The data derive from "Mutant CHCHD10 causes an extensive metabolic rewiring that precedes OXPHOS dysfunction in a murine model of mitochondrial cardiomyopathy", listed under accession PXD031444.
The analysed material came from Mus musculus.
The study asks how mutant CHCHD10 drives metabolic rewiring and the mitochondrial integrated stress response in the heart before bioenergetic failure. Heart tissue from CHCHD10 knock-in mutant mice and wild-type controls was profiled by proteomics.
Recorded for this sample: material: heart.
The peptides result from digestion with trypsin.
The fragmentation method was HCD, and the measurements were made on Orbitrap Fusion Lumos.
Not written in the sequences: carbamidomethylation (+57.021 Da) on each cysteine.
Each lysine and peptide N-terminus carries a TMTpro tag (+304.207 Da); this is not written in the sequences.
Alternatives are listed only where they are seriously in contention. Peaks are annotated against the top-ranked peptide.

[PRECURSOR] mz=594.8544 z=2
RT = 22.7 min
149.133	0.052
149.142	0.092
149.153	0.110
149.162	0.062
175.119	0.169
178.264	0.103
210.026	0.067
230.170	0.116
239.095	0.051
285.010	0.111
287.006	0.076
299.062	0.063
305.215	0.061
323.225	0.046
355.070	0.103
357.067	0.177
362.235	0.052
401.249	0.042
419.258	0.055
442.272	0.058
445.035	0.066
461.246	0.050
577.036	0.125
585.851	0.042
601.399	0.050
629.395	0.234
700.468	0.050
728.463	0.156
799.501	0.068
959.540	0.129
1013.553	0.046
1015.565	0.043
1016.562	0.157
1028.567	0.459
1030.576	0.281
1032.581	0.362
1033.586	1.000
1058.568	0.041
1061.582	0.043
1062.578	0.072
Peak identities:
- y1 +R, 175.119
- y4 +ASQ, 461.246
- b1 +G, 362.235
- b2 +G, 419.258
- b4 +PL, 629.395
- b5 +V, 728.463
- b6 +A, 799.501
- b2-H2O, 401.249
- a4, 601.399
- a5, 700.468
- p-H2O 2+, 585.851
- whole tag, 305.215
Proposed peptide: GGPLVASQR (high, 99%)
Modifications: only the fixed ones
Molecular formula: C45[13C]7H90N14[15N]2O15
Monoisotopic mass: 1187.6947 Da
Precursor mass error: -0.4 ppm
Share of listed intensity explained: 20%
Cleavages seen: 6 of 8
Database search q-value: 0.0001
Protein match: Ubiquinone biosynthesis monooxygenase COQ6, mitochondrial (Coq6, Q8R1S0)
Taxon: Mus musculus
Order not fixed by the main ion series: P3-L4, S7-Q8